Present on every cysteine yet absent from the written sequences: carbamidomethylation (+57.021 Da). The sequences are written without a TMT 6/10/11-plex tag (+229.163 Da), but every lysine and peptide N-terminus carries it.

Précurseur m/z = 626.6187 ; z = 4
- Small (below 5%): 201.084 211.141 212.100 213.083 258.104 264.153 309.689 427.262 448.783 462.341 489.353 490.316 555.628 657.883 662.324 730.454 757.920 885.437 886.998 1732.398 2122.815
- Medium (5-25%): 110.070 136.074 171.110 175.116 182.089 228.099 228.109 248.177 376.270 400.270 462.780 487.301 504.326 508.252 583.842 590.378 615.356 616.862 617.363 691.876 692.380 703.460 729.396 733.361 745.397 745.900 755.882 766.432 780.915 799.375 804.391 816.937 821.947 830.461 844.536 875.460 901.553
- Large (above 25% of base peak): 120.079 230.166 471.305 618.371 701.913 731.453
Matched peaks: imm. F 120.079 | int. LG 171.110 | int. AE 201.084 | whole tag 230.166 | int. EQ 258.104 | y3²⁺ 309.689 | y1 376.270 | b2 400.270 | b3 471.305 | y2-NH3 487.301 | y2 504.326 | a4 590.378 | int. KEQ 615.356 | y6²⁺ 616.862 | y6²⁺ iso1 617.363 | b4 618.371 | y8²⁺ 701.913 | a5 703.460 | y4-NH3 729.396 | b5 731.453 | y9-NH3²⁺ 757.920 | y9²⁺ 766.432 | y11-NH3²⁺ 821.947 | y11²⁺ 830.461 | b6 844.536 | y5 875.460 | y12²⁺ 886.998 | b7 901.553
Sequences that fit:
#1 GLAFILGAEGIKEQNQK 99%
Modifications: only the fixed ones
Intensity explained: 65%
Bond coverage: 13 of 16
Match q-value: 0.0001
Order not fixed by the main ion series: G1-L2, G10-I11, E13-Q14

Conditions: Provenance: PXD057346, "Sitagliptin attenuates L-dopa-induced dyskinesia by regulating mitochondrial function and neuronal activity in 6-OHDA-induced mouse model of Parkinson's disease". Sampled organism(s): Mus musculus. The study tests whether sitagliptin, an antidiabetic drug, reduces L-dopa-induced dyskinesia in a mouse model of Parkinson's disease made by unilateral 6-OHDA lesion. Lesioned mice received L-dopa with vehicle or with sitagliptin for 11 days, and striatal proteomes were compared by TMT 11-plex labelling with high-pH fractionation. The sample was digested using trypsin. Which instrument and fragmentation? Orbitrap Exploris 240 and HCD.